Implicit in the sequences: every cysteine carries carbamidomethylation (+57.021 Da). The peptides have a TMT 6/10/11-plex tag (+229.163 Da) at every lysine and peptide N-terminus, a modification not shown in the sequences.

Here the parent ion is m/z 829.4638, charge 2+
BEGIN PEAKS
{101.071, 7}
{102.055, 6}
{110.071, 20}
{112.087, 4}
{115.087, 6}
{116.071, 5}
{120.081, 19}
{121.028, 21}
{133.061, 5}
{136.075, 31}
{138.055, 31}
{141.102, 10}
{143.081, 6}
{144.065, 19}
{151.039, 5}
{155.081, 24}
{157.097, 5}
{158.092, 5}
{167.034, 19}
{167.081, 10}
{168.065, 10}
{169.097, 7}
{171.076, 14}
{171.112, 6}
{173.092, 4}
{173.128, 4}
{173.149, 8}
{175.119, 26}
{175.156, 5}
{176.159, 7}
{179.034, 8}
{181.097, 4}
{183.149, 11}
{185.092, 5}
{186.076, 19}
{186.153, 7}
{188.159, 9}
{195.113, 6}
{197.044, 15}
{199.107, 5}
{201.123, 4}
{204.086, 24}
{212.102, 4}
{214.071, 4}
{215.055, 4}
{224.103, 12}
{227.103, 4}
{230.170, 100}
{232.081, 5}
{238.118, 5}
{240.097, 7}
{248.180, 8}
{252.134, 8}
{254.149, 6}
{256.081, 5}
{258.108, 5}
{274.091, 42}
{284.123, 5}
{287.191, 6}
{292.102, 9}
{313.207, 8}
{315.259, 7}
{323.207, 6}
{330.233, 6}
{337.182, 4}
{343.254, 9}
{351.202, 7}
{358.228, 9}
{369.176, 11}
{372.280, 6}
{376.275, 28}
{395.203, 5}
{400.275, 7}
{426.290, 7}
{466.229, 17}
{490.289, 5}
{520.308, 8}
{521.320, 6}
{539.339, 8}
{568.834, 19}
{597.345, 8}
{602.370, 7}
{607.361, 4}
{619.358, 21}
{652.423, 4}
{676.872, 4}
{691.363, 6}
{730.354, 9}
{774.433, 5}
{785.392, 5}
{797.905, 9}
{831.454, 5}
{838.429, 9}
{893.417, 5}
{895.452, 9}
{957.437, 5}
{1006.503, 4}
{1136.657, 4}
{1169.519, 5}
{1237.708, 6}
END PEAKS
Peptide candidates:
  QQEDYLLYK	0.90
PTMs: only the fixed ones | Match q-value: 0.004 | From protein: Retinoic acid receptor responder protein 1 (RARRES1, P49788) | Residues: 155-163 | Measured neutral mass: 1656.913 Da | Residues whose order the peaks leave open: Q2-D4
Peak labels:
immonium Q: 101.071
immonium E: 102.055
immonium Y: 136.075
whole tag: 230.170
a1: 330.233
b1: 358.228
y1: 376.275
y2: 539.339
y3: 652.423
b4: 730.354
b5: 893.417
b6: 1006.503

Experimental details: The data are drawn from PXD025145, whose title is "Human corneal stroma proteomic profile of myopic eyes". The sample was prepared from Homo sapiens. Cross-sectional case-control study comparing the corneal stroma proteome of eyes with low versus high myopia, using lenticules removed during small incision lenticule extraction surgery. Nine eyes per group were pooled into three mixtures per group, labelled with TMT and analysed together in one multiplex split into fractions; key proteins were validated by PRM. The peptides result from digestion with trypsin. Precursors were fragmented using HCD; instrument: Q Exactive.